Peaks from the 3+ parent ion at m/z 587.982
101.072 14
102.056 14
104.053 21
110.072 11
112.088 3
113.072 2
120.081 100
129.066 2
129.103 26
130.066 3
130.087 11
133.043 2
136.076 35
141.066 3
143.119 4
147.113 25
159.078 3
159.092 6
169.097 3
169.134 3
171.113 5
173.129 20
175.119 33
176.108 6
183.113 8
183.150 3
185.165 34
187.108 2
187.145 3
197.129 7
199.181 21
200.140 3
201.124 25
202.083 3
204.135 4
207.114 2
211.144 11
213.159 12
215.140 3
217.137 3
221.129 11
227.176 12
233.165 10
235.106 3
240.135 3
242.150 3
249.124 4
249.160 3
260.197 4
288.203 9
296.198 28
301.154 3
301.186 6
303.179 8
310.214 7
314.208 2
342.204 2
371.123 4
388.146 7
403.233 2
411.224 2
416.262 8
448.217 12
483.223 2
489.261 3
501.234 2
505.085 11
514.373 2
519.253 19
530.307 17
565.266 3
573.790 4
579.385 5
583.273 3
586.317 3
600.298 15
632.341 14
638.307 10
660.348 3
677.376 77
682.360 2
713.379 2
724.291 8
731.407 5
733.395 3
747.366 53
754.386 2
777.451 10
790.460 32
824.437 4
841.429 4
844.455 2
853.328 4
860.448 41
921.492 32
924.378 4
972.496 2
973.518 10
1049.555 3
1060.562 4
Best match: VLSNADLQMIFNLQR - 99%
Mods: none; Chemical formula: C77H128N22O23S; Calculated monoisotopic mass: 1760.9243 Da; Share of listed intensity explained: 40%; Bond coverage: 10 of 14; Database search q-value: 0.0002; Neutral mass: 1760.924 Da
Assignments:
120.081 → immonium F
677.376 → y(5)
185.165 → a(2)
175.119 → y(1)
921.492 → y(7)
790.460 → y(6)
104.053 → immonium M
530.307 → y(4)
600.298 → b(6)
101.072 → immonium Q
213.159 → b(2)
416.262 → y(3)
303.179 → y(2)
388.146 → internal SNAD
841.429 → b(8)
583.273 → b(6)-NH3
660.348 → y(5)-NH3
1049.555 → y(8)
112.088 → immonium R-NH3
713.379 → b(7)
972.496 → b(9)

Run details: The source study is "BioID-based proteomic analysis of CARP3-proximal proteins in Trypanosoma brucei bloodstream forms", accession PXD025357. The biological source of the sample is Trypanosoma brucei. The sample: material: cells; time: bloodstream form. The protease used was trypsin. Spectra were acquired on Q Exactive. Fragment m/z values are singly charged equivalents where a charge could be assigned, and as recorded otherwise.